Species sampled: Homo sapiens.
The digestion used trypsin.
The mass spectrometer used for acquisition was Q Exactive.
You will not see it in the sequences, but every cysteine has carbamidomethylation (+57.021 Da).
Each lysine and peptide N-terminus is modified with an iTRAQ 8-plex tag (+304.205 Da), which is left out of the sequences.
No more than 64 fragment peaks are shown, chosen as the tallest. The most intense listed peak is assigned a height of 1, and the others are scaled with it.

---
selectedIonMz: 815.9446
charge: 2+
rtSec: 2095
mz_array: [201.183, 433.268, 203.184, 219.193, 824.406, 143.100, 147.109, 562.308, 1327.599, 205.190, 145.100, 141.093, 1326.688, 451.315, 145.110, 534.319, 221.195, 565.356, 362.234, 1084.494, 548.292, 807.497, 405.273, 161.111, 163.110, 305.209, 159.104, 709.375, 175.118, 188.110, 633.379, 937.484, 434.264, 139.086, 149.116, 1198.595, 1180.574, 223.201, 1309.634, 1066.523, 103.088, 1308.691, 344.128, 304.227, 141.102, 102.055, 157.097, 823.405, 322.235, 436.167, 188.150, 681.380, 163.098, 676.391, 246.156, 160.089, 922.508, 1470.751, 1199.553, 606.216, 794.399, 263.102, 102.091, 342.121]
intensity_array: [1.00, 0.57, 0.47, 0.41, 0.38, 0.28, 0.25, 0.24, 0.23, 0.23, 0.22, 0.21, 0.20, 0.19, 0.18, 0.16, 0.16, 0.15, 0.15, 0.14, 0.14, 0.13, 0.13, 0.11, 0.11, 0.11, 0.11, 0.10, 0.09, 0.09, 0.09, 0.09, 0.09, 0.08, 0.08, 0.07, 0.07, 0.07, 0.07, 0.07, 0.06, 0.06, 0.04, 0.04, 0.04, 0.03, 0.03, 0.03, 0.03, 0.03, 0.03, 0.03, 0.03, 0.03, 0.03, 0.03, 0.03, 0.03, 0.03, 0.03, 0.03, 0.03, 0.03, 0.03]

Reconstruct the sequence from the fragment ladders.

The 2+ precursor ion, m/z 815.9446, has neutral mass 1629.875 Da.

With water plus a proton (19.018) as the starting point, the y ladder from the C-terminus reads:
y1 451.315: +432.297 = K(+304.21)
y2 565.356: +114.041 = N
y? 922.508: +357.152 = a gap of unknown composition
MH+ exceeds the last y ion by 708.37, corresponding to a gap of unknown composition

b ladder, starting at 1.007 for a proton, read from the N-terminus:
b1 433.268: +432.261 = Q with the terminal +304.21
b2 562.308: +129.040 = E
b3 709.375: +147.067 = F
b4 824.406: +115.031 = D
b5 937.484: +113.078 = L/I
b6 1066.523: +129.039 = E
b7 1180.574: +114.051 = N
The last b ion falls 432.30 short of MH+ minus water, which corresponds to K(+304.21)

The peptide comes out as QEFDLENK, calculated mass 1629.882 Da. The ladders do not distinguish L from I.

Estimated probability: 99%
Identified fragments: 102.055 = immonium E, 305.209 = cleaved tag, 405.273 = a(1), 433.268 = b(1), 451.315 = y(1), 534.319 = a(2), 562.308 = b(2), 565.356 = y(2), 676.391 = y(3)-H2O, 681.380 = a(3), 709.375 = b(3), 824.406 = b(4), 922.508 = y(5), 937.484 = b(5), 1066.523 = b(6), 1180.574 = b(7)